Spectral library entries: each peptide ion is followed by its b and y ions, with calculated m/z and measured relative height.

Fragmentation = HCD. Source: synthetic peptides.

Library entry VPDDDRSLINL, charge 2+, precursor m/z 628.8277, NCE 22
132.102 6 y1
197.128 5 b2
246.145 10 y2
312.155 3 b3
359.229 2 y3
427.182 3 b4
506.259 8 b9^2
530.767 1 y9^2
542.209 1 b5
563.280 17 b10^2
579.293 100 y10^2
715.446 1 y6
830.473 4 y7
898.427 2 b8
945.500 4 y8
1011.511 17 b9
1060.527 15 y9
1125.553 3 b10
1157.580 5 y10

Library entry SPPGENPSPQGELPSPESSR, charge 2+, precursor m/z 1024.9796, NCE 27
175.119 5 y1
185.092 23 b2
262.151 3 y2
282.145 3 b3
339.166 4 b4
349.183 8 y3
468.209 17 b5
575.278 24 y5
582.252 44 b6
642.315 3 y12^2
662.310 5 y6
679.305 4 b7
685.831 2 y13^2
734.357 7 y14^2
759.363 81 y7
766.337 26 b8
791.379 8 y15^2
855.900 2 y16^2
872.447 25 y8
932.937 100 y18^2
981.464 67 y19^2
991.448 10 b10
1001.490 4 y9
1058.511 17 y10
1177.512 13 b12
1186.570 4 y11
1283.623 52 y12
1290.596 39 b13
1370.655 11 y13
1467.707 69 y14
1474.681 7 b15
1581.750 21 y15
1700.776 2 b17
1767.814 8 y17
1864.867 30 y18

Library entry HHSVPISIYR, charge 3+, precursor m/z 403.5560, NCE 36
138.066 3 b2^2
175.119 49 y1
181.582 2 b3^2
231.116 3 b4^2
275.125 68 b2
338.182 22 y2
362.157 18 b3
451.266 14 y3
461.226 45 b4
538.298 100 y4
651.382 24 y5
748.435 12 y6

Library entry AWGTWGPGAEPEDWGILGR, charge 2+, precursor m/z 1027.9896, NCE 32
175.119 5 y1
232.140 14 y2
258.124 23 b2
315.145 9 b3
345.224 15 y3
416.193 13 b4
458.309 4 y4
515.330 13 y5
521.769 2 y9^2
586.291 1 y10^2
602.272 3 b5
659.294 4 b6
698.846 18 y13^2
701.409 57 y6
727.357 8 y14^2
816.436 12 y7
820.397 4 y15^2
884.405 3 b9
945.479 4 y8
1013.448 3 b10
1042.532 100 y9
1171.574 25 y10
1242.611 11 y11
1299.633 13 y12
1396.686 62 y13
1453.707 62 y14
1639.786 12 y15
1797.855 2 y17

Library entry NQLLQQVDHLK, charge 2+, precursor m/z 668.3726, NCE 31
147.113 7 y1
243.109 100 b2
260.197 7 y2
356.193 50 b3
370.208 2 y6^2
397.256 19 y3
469.277 8 b4
490.780 2 y8^2
512.283 17 y4
547.322 4 y9^2
597.336 1 b5
611.351 18 y5
725.394 1 b6
739.410 20 y6
824.462 1 b7
867.468 38 y7
939.489 1 b8
980.552 73 y8
1076.548 5 b9
1093.636 41 y9
1189.632 2 b10

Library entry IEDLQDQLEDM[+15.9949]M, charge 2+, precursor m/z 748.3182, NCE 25
150.058 34 y1
243.134 51 b2
297.094 75 y2
358.161 100 b3
412.121 68 y3
471.245 30 b4
541.163 33 y4
599.304 73 b5
654.247 53 y5
714.330 34 b6
782.306 12 y6
842.389 61 b7
897.333 19 y7
955.473 42 b8
1025.391 13 y8
1084.516 18 b9
1199.543 28 b10

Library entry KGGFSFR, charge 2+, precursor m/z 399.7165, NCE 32
175.119 7 y1
186.124 1 b2
243.145 1 b3
322.187 2 y2
390.214 1 b4
409.219 5 y3
477.246 1 b5
556.288 3 y4
613.309 17 y5
624.314 1 b6
670.331 100 y6

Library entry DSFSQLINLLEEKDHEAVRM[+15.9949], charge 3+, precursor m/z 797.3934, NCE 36
166.053 13 y1
203.066 44 b2
322.154 18 y2
350.135 30 b3
379.684 6 y6^2
421.223 9 y3
437.167 28 b4
492.260 23 y4
501.245 8 y8^2
565.225 14 b5
565.767 16 y9^2
621.302 24 y5
630.288 24 y10^2
678.309 20 b6
686.830 44 y11^2
743.372 29 y12^2
758.361 40 y6
791.393 16 b7
800.393 96 y13^2
816.909 4 b14^2
856.935 100 y14^2
873.388 21 y7
913.477 65 y15^2
977.507 18 y16^2
1001.483 12 y8
1021.023 39 y17^2
1094.557 8 y18^2
1130.526 10 y9
1259.568 15 y10
1372.653 8 y11

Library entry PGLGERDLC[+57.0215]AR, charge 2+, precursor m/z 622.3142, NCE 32
155.081 51 b2
175.119 56 y1
246.156 10 y2
268.166 15 b3
325.187 4 b4
395.703 31 y6^2
406.187 14 y3
454.230 14 b5
488.735 5 y8^2
499.740 9 b9^2
519.271 100 y4
535.258 6 b10^2
545.277 12 y9^2
573.788 14 y10^2
610.331 11 b6
634.298 31 y5
725.358 81 b7
838.442 4 b8
998.472 6 b9
1069.510 28 b10

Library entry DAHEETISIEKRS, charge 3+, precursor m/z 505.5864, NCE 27
106.050 100 y1
187.071 7 b2
195.627 6 y3^2
262.151 8 y2
316.690 24 y5^2
324.130 19 b3
342.135 4 b6^2
360.206 56 y6^2
390.246 23 y3
416.748 10 y7^2
442.193 16 b8^2
453.173 10 b4
519.289 74 y4
531.793 11 y9^2
582.215 12 b5
596.314 52 y10^2
632.373 42 y5
664.844 36 y11^2
683.263 71 b6
719.405 92 y6
796.347 12 b7
832.489 6 y7
883.379 18 b8

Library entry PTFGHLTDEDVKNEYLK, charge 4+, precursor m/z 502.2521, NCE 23
147.113 8 y1
199.108 4 b2
260.197 2 y2
270.632 8 b5^2
327.174 6 b6^2
333.676 1 y5^2
377.698 2 b7^2
397.724 5 y6^2
403.198 1 b4
423.260 2 y3
435.211 6 b8^2
447.258 100 y7^2
489.584 4 y12^3
499.733 4 b9^2
504.772 3 y8^2
528.583 3 b14^3
535.270 1 y13^3
540.257 10 b5
552.303 3 y4
554.277 3 y14^3
557.246 76 b10^2
569.293 7 y9^2
582.937 3 b15^3
603.300 22 y15^3
606.780 2 b11^2
620.632 1 b16^3
626.806 4 y10^2
636.983 32 y16^3
653.341 4 b6
666.346 15 y5
677.330 18 y11^2
733.872 8 y12^2
754.388 2 b7
792.370 1 b14^2
794.441 3 y6
830.912 2 y14^2
873.902 3 b15^2
1113.485 2 b10

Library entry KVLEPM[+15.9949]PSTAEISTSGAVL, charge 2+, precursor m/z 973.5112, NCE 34
132.102 12 y1
228.171 11 b2
231.170 51 y2
341.255 30 b3
470.297 85 b4
500.263 8 b9^2
535.781 33 b10^2
567.350 7 b5
600.302 96 b11^2
656.844 55 b12^2
700.361 43 b13^2
714.385 67 b6
750.884 7 b14^2
898.470 11 b8
999.518 22 b9
1070.555 33 b10
1135.584 18 y12
1199.598 100 b11
1312.682 46 b12
1399.714 8 b13

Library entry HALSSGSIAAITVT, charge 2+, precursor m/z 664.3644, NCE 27
110.071 5 imm(H)
120.066 13 y1
209.103 8 b2
219.134 21 y2
320.182 10 y3
322.187 4 b3
377.198 17 b8^2
409.219 4 b4
412.717 98 b9^2
448.235 100 b10^2
504.777 28 b11^2
555.301 57 b12^2
604.835 5 b13^2
640.305 11 b7
753.389 25 b8
824.426 50 b9
895.463 86 b10
1008.547 52 b11
1109.595 21 b12

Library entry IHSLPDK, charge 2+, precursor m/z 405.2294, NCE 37
147.113 49 y1
251.150 51 b2
262.140 31 y2
338.182 37 b3
348.687 25 y6^2
359.193 100 y3
451.266 2 b4
472.277 10 y4
559.309 19 y5
696.367 3 y6